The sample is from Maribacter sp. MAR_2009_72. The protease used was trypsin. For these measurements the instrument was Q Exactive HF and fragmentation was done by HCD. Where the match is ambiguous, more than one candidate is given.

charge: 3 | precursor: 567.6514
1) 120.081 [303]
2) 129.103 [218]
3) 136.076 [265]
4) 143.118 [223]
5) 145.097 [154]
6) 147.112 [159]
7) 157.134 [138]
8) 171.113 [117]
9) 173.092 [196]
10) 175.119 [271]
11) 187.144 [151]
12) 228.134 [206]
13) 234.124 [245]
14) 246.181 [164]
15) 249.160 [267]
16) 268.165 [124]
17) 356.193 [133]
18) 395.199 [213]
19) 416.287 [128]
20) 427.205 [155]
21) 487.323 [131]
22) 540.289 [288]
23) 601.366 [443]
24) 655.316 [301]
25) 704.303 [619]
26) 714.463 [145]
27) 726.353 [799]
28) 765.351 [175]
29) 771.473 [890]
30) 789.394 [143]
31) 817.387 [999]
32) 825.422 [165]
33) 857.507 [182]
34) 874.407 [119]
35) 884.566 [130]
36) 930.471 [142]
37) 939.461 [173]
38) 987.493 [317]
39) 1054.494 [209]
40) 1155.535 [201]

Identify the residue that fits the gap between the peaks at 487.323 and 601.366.
Between the peaks lies a gap of 114.043, matching asparagine (N), for which the residue mass is 114.043.

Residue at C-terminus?
Lysine, written K.

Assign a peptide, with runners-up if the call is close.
{"GMTREELIGINAGIVK": 0.99}

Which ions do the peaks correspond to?
817.387 b7; 771.473 y8; 704.303 b6; 601.366 y6; 987.493 b9; 143.118 internal IG-CO; 129.103 y1-H2O; 228.134 internal IN; 246.181 y2; 147.112 y1; 789.394 a7; 930.471 b8; 356.193 internal GINA; 487.323 y5; 416.287 y4; 171.113 internal IG

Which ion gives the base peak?
That peak, m/z 817.387, is b7: the first 7 residues (GMTREEL), charge 1+.

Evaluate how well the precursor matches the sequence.
Expected m/z 567.6503; deviation +1.9 ppm.